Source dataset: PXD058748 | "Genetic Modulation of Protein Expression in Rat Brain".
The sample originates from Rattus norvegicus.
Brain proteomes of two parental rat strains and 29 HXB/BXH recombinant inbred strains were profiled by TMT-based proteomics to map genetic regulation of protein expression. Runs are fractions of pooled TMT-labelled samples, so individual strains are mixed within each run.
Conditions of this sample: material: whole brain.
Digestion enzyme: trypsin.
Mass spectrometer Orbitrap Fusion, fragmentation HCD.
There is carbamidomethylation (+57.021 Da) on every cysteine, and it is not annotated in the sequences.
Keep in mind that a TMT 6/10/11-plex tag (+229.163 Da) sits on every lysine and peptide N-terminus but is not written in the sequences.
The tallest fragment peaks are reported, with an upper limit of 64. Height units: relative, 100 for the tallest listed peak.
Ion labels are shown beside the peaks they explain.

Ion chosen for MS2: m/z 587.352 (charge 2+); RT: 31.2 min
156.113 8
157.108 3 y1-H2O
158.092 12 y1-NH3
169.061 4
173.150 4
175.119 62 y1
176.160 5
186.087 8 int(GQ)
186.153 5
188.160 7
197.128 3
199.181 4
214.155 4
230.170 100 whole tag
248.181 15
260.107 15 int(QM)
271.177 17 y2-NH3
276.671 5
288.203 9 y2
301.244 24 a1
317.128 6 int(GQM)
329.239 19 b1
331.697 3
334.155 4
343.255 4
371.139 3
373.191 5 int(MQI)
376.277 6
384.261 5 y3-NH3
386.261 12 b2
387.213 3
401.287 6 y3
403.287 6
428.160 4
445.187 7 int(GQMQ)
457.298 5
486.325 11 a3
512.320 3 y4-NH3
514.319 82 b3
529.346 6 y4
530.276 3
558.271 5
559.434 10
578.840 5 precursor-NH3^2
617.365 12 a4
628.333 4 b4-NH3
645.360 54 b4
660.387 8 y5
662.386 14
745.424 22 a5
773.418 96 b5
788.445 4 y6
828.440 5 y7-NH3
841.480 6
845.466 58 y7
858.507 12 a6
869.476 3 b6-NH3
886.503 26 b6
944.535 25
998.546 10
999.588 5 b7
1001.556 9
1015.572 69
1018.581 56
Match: VGQMQILR (0.99)
Modified residues: only the fixed ones
Formula: C48[13C]4H93N14[15N]O13S
Monoisotopic mass: 1172.6903 Da
Cleavages seen: 7 of 7
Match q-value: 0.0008
Neutral mass: 1172.689 Da
Order not shown by the fragments: none